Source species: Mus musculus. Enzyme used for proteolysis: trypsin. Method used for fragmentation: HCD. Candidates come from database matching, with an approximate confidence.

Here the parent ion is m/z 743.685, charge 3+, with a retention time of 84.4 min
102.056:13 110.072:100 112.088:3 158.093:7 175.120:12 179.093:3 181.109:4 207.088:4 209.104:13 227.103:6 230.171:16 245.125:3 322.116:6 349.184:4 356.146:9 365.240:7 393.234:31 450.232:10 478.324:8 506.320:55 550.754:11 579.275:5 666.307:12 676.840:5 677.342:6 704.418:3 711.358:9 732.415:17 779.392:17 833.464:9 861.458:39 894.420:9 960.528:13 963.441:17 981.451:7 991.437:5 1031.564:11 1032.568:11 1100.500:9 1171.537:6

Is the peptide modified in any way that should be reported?
Yes, a TMT 6/10/11-plex tag on the N-terminus and phosphorylation on S9.

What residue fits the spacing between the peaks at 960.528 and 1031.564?
Measured gap 71.036 versus residue mass 71.037: a match to alanine (A).

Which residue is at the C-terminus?
R, that is, arginine.

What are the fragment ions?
[(102.056, "imm E"), (110.072, "imm H"), (112.088, "imm R-NH3"), (158.093, "y1-NH3"), (175.120, "y1"), (181.109, "internal-AH-CO"), (209.104, "internal-AH"), (227.103, "internal-PE"), (230.171, "cleaved tag"), (245.125, "y2-NH3"), (349.184, "y3"), (356.146, "internal-PEE"), (365.240, "a1"), (393.234, "b1"), (450.232, "y4"), (478.324, "a2"), (506.320, "b2"), (550.754, "y10-H3PO4^2+"), (579.275, "y5"), (666.307, "y6"), (676.840, "b10-H3PO4^2+"), (677.342, "b10-H3PO4^2+ isotope"), (704.418, "a4"), (732.415, "b4"), (779.392, "y7"), (833.464, "a5"), (861.458, "b5"), (894.420, "y8"), (960.528, "b6"), (963.441, "y9-H3PO4"), (1031.564, "b7"), (1032.568, "b7 isotope"), (1100.500, "y10-H3PO4"), (1171.537, "y11-H3PO4")]

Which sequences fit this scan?
#1 (tmt)-YLPEEVAHS(ph)DISETSSR (prob. 99%)

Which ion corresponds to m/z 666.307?
The signal at m/z 666.307 corresponds to y6, namely the last 6 residues (SETSSR), charge 1+.

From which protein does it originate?
Glutamate receptor ionotropic, NMDA 2A (Grin2a, P35436), residues 1051 to 1067.

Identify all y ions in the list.
y1, y3, y4, y5, y6, y7 and y8.

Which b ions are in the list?
b1, b2, b4, b5, b6 and b7.